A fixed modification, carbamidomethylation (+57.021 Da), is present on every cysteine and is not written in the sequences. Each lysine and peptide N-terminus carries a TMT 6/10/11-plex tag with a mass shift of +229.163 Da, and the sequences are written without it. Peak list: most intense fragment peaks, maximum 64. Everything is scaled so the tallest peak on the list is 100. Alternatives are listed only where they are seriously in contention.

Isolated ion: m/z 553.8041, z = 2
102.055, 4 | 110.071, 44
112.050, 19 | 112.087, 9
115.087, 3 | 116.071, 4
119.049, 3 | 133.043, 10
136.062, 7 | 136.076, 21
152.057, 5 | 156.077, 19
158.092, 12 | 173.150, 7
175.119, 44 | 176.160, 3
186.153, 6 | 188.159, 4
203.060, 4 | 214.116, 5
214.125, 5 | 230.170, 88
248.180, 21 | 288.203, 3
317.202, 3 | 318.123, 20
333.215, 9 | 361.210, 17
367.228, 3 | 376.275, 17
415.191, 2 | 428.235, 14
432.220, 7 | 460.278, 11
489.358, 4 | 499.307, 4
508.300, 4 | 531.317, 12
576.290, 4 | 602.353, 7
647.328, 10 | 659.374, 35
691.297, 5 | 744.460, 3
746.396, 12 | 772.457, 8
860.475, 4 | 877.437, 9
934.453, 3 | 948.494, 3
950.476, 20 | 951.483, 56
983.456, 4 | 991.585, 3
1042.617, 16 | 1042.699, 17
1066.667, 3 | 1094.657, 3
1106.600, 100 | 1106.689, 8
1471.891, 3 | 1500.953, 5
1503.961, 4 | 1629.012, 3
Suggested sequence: MVAAGICR [high, 99%]
Mods: only the fixed ones
Calculated monoisotopic mass: 1105.5939 Da
Intensity explained: 50%
Backbone bonds with an ion: 7 of 7
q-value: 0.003
Protein: Alcohol dehydrogenase 1C (ADH1C, P00326)
Protein's organism: Homo sapiens
Observed mass: 1105.594 Da
Stretches of unproven order: none
Peak annotations:
m/z 112.087: imm(R-NH3)
m/z 133.043: imm(C(cam))
m/z 158.092: y1-NH3
m/z 175.119: y1
m/z 230.170: intact tag
m/z 318.123: y2-NH3
m/z 333.215: a1
m/z 361.210: b1
m/z 460.278: b2
m/z 531.317: b3
m/z 576.290: y5
m/z 602.353: b4
m/z 647.328: y6
m/z 659.374: b5
m/z 744.460: a6
m/z 746.396: y7
m/z 772.457: b6
m/z 1106.600: precursor

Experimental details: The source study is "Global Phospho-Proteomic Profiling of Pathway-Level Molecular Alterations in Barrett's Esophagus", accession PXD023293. The sample material stems from Homo sapiens. Proteins were proteolysed with trypsin. The mass spectrometer used for acquisition was Q Exactive HF-X. Charge deconvolution was applied to those fragments whose charge was readable.